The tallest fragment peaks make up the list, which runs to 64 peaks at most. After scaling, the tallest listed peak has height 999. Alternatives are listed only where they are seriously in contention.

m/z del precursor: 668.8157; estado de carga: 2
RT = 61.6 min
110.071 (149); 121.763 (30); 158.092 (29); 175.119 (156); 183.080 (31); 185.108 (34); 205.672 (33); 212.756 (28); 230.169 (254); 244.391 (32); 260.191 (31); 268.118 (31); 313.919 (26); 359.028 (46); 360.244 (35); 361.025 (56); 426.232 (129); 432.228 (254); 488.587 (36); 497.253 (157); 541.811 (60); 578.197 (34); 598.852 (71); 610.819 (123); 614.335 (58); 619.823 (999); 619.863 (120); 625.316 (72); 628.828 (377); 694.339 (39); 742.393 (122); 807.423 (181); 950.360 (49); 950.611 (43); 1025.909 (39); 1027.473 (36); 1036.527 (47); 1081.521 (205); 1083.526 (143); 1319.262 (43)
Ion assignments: 175.119 y1 +R, 497.253 y4 +HNA, 625.316 y6 +AG, 432.228 b2 +[+229.1629]-SD, 158.092 y1-NH3, 694.339 y7-H3PO4, 807.423 y8-H3PO4, 614.335 b4-H3PO4, 742.393 b6-H3PO4, 619.823 precursor-H3PO4++, 110.071 immonium H, 230.169 cleaved tag
Peptide call: [+229.1629]-SDIS[+79.9663]AGHNAR
Confidence: 99%
Precursor mass error: +2.5 ppm; Matched intensity: 56%; Cleavages seen: 4 of 9; From protein: PAS domain-containing protein (CHLRE_10g429750v5, A0A2K3D9S2); Species: Chlamydomonas reinhardtii

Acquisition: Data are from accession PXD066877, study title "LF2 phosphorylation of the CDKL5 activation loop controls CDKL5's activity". The sample analysed here came from Chlamydomonas reinhardtii. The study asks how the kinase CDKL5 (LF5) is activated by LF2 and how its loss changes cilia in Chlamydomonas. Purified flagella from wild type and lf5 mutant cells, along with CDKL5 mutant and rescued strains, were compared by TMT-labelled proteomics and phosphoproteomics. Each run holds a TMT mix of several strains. Sample details: method: TMT 6-plex, Q Exactive Plus. Digest: trypsin. Which fragmentation method? HCD.